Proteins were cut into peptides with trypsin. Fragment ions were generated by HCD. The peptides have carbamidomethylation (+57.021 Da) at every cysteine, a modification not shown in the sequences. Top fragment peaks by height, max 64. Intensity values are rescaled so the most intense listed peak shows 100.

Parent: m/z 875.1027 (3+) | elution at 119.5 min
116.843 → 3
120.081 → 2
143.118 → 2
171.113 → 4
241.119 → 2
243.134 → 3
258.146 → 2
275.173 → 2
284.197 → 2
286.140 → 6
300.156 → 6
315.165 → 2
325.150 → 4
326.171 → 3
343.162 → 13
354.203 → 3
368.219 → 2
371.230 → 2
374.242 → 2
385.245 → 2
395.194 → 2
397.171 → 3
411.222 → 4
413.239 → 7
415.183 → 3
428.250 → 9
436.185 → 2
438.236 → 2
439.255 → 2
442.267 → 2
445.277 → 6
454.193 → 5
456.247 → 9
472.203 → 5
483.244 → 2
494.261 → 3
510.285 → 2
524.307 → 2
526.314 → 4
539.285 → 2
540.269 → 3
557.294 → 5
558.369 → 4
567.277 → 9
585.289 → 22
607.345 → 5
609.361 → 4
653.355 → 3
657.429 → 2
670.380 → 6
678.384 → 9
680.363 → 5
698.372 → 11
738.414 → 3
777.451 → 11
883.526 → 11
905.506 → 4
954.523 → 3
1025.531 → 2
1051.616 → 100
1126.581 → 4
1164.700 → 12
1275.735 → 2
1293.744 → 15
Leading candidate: LLNEFPQDSENPLTASEYVTSIR
Confidence in the match: uncertain, 60%
Lower-ranked matches: other, uncertain, 40%
Measured neutral mass: 2622.286 Da
Assignments: 120.081 [F immonium], 738.414 [y6], 1025.531 [y9], 1126.581 [y10]